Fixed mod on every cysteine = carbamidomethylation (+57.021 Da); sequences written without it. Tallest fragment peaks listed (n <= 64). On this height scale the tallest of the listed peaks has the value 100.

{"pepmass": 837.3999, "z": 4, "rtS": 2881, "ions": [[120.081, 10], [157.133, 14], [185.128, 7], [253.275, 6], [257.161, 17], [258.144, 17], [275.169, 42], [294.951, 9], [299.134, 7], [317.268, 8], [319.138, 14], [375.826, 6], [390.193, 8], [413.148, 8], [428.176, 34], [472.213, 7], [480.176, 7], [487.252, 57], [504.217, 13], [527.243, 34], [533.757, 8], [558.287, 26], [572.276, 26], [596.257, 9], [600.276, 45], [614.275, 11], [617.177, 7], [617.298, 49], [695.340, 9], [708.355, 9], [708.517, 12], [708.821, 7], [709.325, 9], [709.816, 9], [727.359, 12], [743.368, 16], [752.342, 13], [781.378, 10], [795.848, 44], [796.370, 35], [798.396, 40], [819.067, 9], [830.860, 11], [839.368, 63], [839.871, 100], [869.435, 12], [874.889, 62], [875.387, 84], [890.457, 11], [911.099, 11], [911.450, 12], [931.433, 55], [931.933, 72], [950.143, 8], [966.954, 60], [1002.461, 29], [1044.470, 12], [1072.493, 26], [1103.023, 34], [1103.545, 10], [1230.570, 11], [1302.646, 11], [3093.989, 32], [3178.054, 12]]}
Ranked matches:
1. GQNGFIPSNEVSLAAIASSSNTEFETHAPDQK - confident, 99%
PTMs: none | Mass error: -1.3 ppm | Backbone bonds with an ion: 18 of 31 | Source protein: Partitioning defective 6 homolog beta (PARD6B, Q9BYG5) | Residues: 330-361 | Neutral mass: 3345.570 Da
Fragment assignments: 839.871 -> y15(2+) iso1; 875.387 -> y16(2+) iso1; 931.933 -> y17(2+) iso1; 839.368 -> y15(2+); 874.889 -> y16(2+); 966.954 -> y18(2+); 487.252 -> y4; 931.433 -> y17(2+); 617.298 -> b6; 600.276 -> b6-NH3; 795.848 -> y14(2+); 275.169 -> y2; 527.243 -> internal PSNEV; 428.176 -> internal PSNE; 1002.461 -> y19(2+); 558.287 -> y5; 1072.493 -> y9; 258.144 -> y2-NH3; 257.161 -> y2-H2O; 157.133 -> internal LA-CO; 319.138 -> internal NGF; 504.217 -> b5; 752.342 -> y13(2+); 1044.470 -> b10; 830.860 -> y15-NH3(2+); 614.275 -> internal PSNEVS; 1230.570 -> b12; 120.081 -> F immonium; 695.340 -> y6; 709.325 -> y12(2+) iso1; 390.193 -> y3; 708.821 -> y12(2+); 185.128 -> internal LA; 299.134 -> internal PSN

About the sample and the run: The sample is from Homo sapiens. Note that fragmentation was by HCD.